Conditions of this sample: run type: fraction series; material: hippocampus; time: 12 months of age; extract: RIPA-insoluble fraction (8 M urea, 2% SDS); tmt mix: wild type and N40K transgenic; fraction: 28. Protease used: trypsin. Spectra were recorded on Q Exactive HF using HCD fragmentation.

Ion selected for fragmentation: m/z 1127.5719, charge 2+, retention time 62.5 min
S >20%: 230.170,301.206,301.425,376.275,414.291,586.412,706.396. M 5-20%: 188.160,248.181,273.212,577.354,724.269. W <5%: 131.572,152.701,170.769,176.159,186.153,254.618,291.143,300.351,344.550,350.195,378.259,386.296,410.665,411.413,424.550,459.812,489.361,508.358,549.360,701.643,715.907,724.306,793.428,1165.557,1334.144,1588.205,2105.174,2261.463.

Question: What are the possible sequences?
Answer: [TMT6plex]-ALYESEENC[Carbamidomethyl]EVDPIK[TMT6plex], probability 99%

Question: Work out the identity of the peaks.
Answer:
230.170  cleaved tag
273.212  a1+
301.206  b1+
376.275  y1+
386.296  a2+
414.291  b2+
489.361  y2+
549.360  a3+
577.354  b3+
586.412  y3+
706.396  b4+
793.428  b5+
1165.557  b8+